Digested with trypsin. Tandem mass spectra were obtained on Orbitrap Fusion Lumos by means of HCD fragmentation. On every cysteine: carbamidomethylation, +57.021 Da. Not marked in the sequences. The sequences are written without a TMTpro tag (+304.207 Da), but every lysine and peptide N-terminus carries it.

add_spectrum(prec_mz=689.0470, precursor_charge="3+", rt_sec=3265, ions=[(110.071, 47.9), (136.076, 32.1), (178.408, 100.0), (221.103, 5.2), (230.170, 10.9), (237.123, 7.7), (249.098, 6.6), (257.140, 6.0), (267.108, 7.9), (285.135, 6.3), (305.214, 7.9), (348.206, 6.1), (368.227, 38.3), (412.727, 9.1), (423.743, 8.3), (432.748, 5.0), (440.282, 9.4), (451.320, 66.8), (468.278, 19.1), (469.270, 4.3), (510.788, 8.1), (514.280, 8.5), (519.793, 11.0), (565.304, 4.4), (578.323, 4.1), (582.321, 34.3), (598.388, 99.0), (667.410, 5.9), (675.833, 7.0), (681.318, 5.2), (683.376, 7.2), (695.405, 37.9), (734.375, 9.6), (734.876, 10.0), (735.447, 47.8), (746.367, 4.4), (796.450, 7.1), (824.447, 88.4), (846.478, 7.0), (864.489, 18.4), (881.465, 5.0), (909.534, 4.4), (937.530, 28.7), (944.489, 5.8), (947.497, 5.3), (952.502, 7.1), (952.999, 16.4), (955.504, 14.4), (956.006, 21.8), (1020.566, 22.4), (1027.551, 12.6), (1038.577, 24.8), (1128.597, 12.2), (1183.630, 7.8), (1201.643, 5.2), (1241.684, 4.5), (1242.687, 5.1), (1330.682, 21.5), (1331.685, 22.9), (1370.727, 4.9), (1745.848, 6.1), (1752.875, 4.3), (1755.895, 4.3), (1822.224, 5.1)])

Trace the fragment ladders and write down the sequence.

The 3+ precursor ion, m/z 689.0470, has neutral mass 2064.119 Da.

y ions: C-terminus first, starting mass water plus a proton (19.018):
y1 451.320: +432.302 = K(+304.21)
y2 598.388: +147.068 = F
y3 735.447: +137.059 = H
y4 864.489: +129.042 = E
y5 1027.551: +163.062 = Y
y6 1128.597: +101.046 = T
y7 1241.684: +113.087 = L/I
y8 1370.727: +129.043 = E
Difference between MH+ and the last y ion: 694.40 = residues not identified by this step

b ions: N-terminus first, starting mass one proton (1.007):
b1 468.278: +467.271 = Y with the terminal +304.21
b2 582.321: +114.043 = N
b3 695.405: +113.084 = L/I
b4 824.447: +129.042 = E
b5 937.530: +113.083 = L/I
b6 1038.577: +101.047 = T
b7 1201.643: +163.066 = Y
b8 1330.682: +129.039 = E
Step from the last b ion to MH+ less water: 716.43 = residues not identified by this step

Assigned peptide YNLELTYEHFK, theoretical mass 2064.118 Da. Telling L from I takes more than these masses.

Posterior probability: 0.99
Labelled peaks: y1+ at 451.320, y2+ at 598.388, y3+ at 735.447, y3++ at 368.227, y4+ at 864.489, y4++ at 432.748, y5+ at 1027.551, y5++ at 514.280, y6+ at 1128.597, y7+ at 1241.684, y8+ at 1370.727, b1+ at 468.278, b2+ at 582.321, b3+ at 695.405, b4+ at 824.447, b5+ at 937.530, b6+ at 1038.577, b7+ at 1201.643, b8+ at 1330.682, b9++ at 734.375, y4-H2O+ at 846.478, y4-H2O++ at 423.743, b6-H2O+ at 1020.566, b7-H2O+ at 1183.630, a1+ at 440.282, a3+ at 667.410, a4+ at 796.450, a5+ at 909.534, precursor-NH3+++ at 683.376, internal-EH-H2O at 249.098, internal-HF-CO at 257.140, internal-EH at 267.108, internal-HF at 285.135, immonium H at 110.071, immonium Y at 136.076, intact tag at 305.214, b9++ M+1 at 734.876, y7+ M+1 at 1242.687, b8+ M+1 at 1331.685